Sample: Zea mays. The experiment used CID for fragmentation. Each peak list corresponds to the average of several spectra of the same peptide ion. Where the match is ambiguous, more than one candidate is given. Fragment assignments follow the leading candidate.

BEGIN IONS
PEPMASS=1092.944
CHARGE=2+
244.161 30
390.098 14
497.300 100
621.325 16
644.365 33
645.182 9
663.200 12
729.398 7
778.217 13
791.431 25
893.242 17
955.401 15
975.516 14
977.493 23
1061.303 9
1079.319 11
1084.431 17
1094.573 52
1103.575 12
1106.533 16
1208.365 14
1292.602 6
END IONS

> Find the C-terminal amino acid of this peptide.
Lysine, symbol K.

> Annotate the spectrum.
y2: 244.16
y5: 497.30
y6: 644.37
y7: 791.43
y9: 977.49
y10: 1106.53
y11: 1292.60
y18^2: 955.40
b4: 390.10
b8: 778.22
b9: 893.24
b10: 1079.32
b11: 1208.37
b7-18: 645.18
b10-18: 1061.30

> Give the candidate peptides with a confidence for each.
C[+57.0215]DGGASDDDWEGEFFPGVPK
Est. probability: 99%